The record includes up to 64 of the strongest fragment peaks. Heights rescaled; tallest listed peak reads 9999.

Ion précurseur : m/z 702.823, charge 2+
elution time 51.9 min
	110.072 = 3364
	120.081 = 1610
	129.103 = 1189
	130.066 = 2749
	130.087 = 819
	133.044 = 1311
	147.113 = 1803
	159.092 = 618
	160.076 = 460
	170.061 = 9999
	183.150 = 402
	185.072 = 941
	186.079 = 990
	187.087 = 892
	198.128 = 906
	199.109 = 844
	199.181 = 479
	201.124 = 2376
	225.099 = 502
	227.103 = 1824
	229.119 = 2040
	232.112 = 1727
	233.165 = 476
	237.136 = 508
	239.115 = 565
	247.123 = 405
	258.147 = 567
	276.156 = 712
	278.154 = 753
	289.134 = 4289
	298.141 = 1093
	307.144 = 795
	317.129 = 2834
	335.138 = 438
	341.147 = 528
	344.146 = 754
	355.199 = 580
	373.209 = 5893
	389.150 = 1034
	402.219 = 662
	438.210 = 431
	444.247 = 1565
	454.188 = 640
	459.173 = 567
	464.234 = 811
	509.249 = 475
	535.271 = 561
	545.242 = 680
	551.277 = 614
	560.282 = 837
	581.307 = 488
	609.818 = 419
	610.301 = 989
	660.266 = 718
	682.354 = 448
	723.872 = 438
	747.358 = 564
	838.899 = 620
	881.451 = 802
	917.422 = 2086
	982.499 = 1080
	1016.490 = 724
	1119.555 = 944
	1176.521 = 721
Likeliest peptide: VEC[+57.0215]VGDD[-18.0106]IAWMK (60%); else VEC[+57.0215]VGD[-18.0106]DIAWMK (25%)
Positional isomers that this scan does not fully resolve.
Protein: Phosphoenolpyruvate carboxykinase, cytosolic [GTP] (PCK1, P35558); Protein's organism: Homo sapiens
Peak labels (top candidate):
	110.072 = 3364 "?"
	120.081 = 1610 "?"
	129.103 = 1189 "y1-18"
	130.066 = 2749 "?"
	130.087 = 819 "y1-17"
	133.044 = 1311 "C(cam) immonium"
	147.113 = 1803 "y1"
	159.092 = 618 "W immonium"
	160.076 = 460 "?"
	170.061 = 9999 "?"
	183.150 = 402 "?"
	185.072 = 941 "?"
	186.079 = 990 "?"
	187.087 = 892 "?"
	198.128 = 906 "?"
	199.109 = 844 "?"
	199.181 = 479 "?"
	201.124 = 2376 "a2"
	225.099 = 502 "?"
	227.103 = 1824 "?"
	229.119 = 2040 "b2"
	232.112 = 1727 "?"
	233.165 = 476 "?"
	237.136 = 508 "?"
	239.115 = 565 "?"
	247.123 = 405 "?"
	258.147 = 567 "?"
	276.156 = 712 "?"
	278.154 = 753 "y2"
	289.134 = 4289 "?"
	298.141 = 1093 "?"
	307.144 = 795 "?"
	317.129 = 2834 "?"
	335.138 = 438 "?"
	341.147 = 528 "?"
	344.146 = 754 "?"
	355.199 = 580 "?"
	373.209 = 5893 "?"
	389.150 = 1034 "b3"
	402.219 = 662 "?"
	438.210 = 431 "?"
	444.247 = 1565 "?"
	454.188 = 640 "?"
	459.173 = 567 "?"
	464.234 = 811 "y3"
	509.249 = 475 "?"
	535.271 = 561 "y4"
	545.242 = 680 "b5"
	551.277 = 614 "?"
	560.282 = 837 "?"
	581.307 = 488 "?"
	609.818 = 419 "?"
	610.301 = 989 "?"
	660.266 = 718 "b6"
	682.354 = 448 "?"
	723.872 = 438 "?"
	747.358 = 564 "?"
	838.899 = 620 "?"
	881.451 = 802 "?"
	917.422 = 2086 "y8"
	982.499 = 1080 "?"
	1016.490 = 724 "y9"
	1119.555 = 944 "?"
	1176.521 = 721 "y10"

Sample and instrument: Organism: Homo sapiens. The proteins had been digested by trypsin. The spectra come from Q Exactive, and fragmentation was by HCD.